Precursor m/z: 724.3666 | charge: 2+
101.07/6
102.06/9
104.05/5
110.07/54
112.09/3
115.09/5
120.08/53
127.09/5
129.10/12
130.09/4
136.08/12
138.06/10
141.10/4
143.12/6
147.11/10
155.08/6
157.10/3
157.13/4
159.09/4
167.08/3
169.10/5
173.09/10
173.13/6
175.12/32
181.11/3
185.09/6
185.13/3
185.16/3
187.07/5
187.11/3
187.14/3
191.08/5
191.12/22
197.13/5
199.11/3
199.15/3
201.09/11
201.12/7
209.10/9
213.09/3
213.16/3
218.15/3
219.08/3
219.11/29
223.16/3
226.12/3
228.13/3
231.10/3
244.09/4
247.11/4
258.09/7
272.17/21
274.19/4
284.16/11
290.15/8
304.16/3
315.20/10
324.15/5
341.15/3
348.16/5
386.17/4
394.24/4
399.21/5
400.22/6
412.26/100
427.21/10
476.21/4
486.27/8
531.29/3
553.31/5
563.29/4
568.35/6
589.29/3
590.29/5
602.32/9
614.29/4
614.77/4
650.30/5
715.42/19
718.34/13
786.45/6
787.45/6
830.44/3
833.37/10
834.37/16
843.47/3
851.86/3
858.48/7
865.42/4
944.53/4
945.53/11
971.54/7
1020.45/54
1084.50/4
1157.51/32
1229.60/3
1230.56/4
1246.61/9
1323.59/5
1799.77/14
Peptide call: FAEEGAQFGVPPAK (prob. 99%)
Modified residues: none | Monoisotopic mass: 1446.7143 Da | Mass error: +3.0 ppm | Matched intensity: 35% | Bond coverage: 10 of 13 | Species: Streptomyces rimosus | Precursor neutral mass: 1446.719 Da | Residues whose order the peaks leave open: F1-A2, G5-A6, G9-V10
Fragment ions:
y4	412.26
Imm-F	120.08
b2	219.11
a2	191.12
y7	715.42
y1-H2O	129.10
y3	315.20
y1	147.11
Imm-E	102.06
y10++	486.27
y10	971.54
y2-NH3	201.12
y6	568.35
Imm-Q	101.07
b3	348.16
y1-NH3	130.09
y4-H2O	394.24
EGAQ internal	386.17
b12	1230.56
y2	218.15
y8	843.47

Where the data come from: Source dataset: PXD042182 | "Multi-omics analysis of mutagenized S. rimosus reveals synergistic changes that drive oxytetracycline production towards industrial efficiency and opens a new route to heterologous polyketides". Sample species: Streptomyces rimosus subsp. rimosus. Glass-bead lysis in ammonium bicarbonate, trifluoroethanol, DTT/iodoacetamide, trypsin digestion, SepPak cleanup; nanoLC C18 67 min gradient on Q Exactive Plus, data-dependent top 10 HCD; MaxQuant label-free quantification. Experimental condition: material: cells. Peptides were generated by digestion with trypsin. Fragments with a clear isotope pattern were recalculated as singly charged ions.